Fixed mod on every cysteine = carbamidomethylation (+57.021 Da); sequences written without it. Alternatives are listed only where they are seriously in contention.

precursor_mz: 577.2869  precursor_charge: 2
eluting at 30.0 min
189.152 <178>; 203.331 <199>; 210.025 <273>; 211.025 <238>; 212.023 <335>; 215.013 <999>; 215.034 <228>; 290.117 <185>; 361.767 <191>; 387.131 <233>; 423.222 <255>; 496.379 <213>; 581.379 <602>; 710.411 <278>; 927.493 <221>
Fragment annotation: 581.379 = y5, 710.411 = y6
Putative IDs:
1. DAPCEPVPIR | 60%
Precursor neutral mass: 1152.559 Da

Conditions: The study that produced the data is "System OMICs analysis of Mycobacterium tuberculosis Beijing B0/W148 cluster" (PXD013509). Taxon: Mycobacterium tuberculosis. Proteogenomic and multi-omics characterisation of Mycobacterium tuberculosis strain RUS_B0, a representative of the Beijing B0/W148 cluster, compared with reference strain H37Rv. Label-free proteomics of cultured cells was combined with genome and RNA-seq data to find expression differences, correct gene start sites and identify new genes; the H37Rv proteome came from a separate dataset. Experimental condition: material: cells; medium: Middlebrook 7H9 with OADC; extract: whole-cell lysate, in-gel trypsin digest. Enzyme used for proteolysis: trypsin. Mass spectrometer used: Q Exactive.